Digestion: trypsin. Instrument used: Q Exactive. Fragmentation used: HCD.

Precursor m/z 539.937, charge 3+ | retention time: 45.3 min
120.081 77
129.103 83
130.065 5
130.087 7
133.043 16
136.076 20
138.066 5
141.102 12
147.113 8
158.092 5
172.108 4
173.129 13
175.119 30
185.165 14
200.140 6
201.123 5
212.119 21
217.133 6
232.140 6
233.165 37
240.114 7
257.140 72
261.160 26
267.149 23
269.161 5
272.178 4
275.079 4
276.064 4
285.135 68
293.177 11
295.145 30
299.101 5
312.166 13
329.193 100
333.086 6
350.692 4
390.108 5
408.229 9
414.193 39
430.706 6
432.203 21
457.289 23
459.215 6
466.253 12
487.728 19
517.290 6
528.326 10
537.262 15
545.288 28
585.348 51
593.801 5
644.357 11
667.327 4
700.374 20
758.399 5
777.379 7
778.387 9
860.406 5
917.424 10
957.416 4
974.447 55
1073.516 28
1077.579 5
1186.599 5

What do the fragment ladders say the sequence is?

The neutral mass is 1616.789 Da for the 3+ precursor at m/z 539.937.

Take water plus a proton (19.018) as the start and read the y series from the C-terminus:
y1 175.119: +156.101 = R
y2 232.140: +57.021 = G
y3 329.193: +97.053 = P
y4 457.289: +128.096 = K
y5 528.326: +71.037 = A
y6 585.348: +57.022 = G
y7 700.374: +115.026 = D
y8 860.406: +160.032 = C(+57.02)
y9 917.424: +57.018 = G
y10 974.447: +57.023 = G
y11 1073.516: +99.069 = V
y12 1186.599: +113.083 = L/I
Mass difference, last y ion to MH+: 431.20 = a gap of unknown composition

b ladder from the N-terminus, baseline proton = 1.007:
b2 285.135: +284.128 = a gap (could be F + H, in either order)
b3 432.203: +147.068 = F
b4 545.288: +113.085 = L/I
b5 644.357: +99.069 = V
b ion 758.399: +114.042 = tentatively N, or G + G

That gives [284.128 Da]FLVGGC(+57.02)DGAKPGR; these steps do not settle the rest. Leu and Ile weigh the same, so both are written L.

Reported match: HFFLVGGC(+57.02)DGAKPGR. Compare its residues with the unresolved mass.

Gap 284.128 -> HF (284.127)
The whole peptide comes to 1616.788 Da, against 1616.789 measured.

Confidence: almost certain
Fragment annotation:
- imm(F), 120.081
- imm(C(cam)), 133.043
- y1-NH3, 158.092
- y1, 175.119
- internal AK, 200.140
- y2, 232.140
- internal FL-CO, 233.165
- a2, 257.140
- internal FL, 261.160
- internal FF-CO, 267.149
- internal GGC(+57.02), 275.079
- internal C(+57.02)D, 276.064
- b2, 285.135
- y6^2+, 293.177
- internal FF, 295.145
- y3-NH3, 312.166
- y3, 329.193
- internal GC(+57.02)D, 333.086
- y7^2+, 350.692
- internal GGC(+57.02)D, 390.108
- internal FFL, 408.229
- b3-H2O, 414.193
- y8^2+, 430.706
- b3, 432.203
- y4, 457.289
- y9^2+, 459.215
- y10^2+, 487.728
- a4, 517.290
- y5, 528.326
- y11^2+, 537.262
- b4, 545.288
- y6, 585.348
- y12^2+, 593.801
- b5, 644.357
- y7, 700.374
- b7, 758.399
- y8, 860.406
- y9, 917.424
- y10-NH3, 957.416
- y10, 974.447
- y11, 1073.516
- y12, 1186.599